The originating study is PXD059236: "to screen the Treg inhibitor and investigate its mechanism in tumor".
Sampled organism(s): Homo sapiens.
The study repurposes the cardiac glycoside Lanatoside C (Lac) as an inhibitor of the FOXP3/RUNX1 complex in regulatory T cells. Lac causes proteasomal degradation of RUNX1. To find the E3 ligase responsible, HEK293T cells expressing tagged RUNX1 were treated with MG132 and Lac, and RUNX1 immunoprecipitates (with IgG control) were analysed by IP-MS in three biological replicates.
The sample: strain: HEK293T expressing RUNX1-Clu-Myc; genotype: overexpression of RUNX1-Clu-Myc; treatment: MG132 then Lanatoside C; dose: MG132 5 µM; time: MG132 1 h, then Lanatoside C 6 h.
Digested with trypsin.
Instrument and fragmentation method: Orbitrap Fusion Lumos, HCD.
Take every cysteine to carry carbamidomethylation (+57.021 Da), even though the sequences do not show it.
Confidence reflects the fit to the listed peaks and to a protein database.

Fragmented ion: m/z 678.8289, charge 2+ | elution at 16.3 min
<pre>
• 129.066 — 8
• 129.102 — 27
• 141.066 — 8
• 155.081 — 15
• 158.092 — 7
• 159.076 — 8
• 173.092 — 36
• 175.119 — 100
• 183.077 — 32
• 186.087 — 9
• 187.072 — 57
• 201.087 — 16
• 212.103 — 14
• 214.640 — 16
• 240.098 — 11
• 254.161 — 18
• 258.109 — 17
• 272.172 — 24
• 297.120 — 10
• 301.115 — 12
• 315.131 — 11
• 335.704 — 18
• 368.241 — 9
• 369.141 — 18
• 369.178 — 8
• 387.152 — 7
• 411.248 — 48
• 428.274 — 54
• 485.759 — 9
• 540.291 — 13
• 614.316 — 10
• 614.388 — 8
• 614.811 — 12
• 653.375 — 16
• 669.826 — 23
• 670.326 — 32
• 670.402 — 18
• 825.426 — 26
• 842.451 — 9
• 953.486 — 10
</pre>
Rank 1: EAGEQGDIEPRR (0.99)
Chemical formula: C54H89N19O22; Calculated mass: 1355.6430 Da; Mass error: +0.2 ppm; Share of listed intensity explained: 80%; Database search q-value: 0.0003; Protein match: Ras GTPase-activating protein-binding protein 1 (G3BP1, Q13283); Species: Homo sapiens; Order not fixed by the main ion series: G6-D7, I8-E9, P10-R11
Peak labels: 175.119 -> y1, 187.072 -> int GE, 428.274 -> y3, 411.248 -> y3-NH3, 173.092 -> a2, 183.077 -> b2-H2O, 670.326 -> precursor-H2O++ iso1, 825.426 -> y7-NH3, 669.826 -> precursor-H2O++, 670.402 -> y5, 254.161 -> int PR, 369.141 -> b4-H2O, 258.109 -> b3, 201.087 -> b2, 653.375 -> y5-NH3, 540.291 -> y4-NH3, 301.115 -> int QGD, 315.131 -> int GEQ, 240.098 -> b3-H2O, 953.486 -> y8-NH3, 614.316 -> y11++, 297.120 -> int GEQ-H2O, 842.451 -> y7, 485.759 -> y8++, 186.087 -> int QG, 159.076 -> int GE-CO, 129.066 -> int AG, 387.152 -> b4, 158.092 -> y1-NH3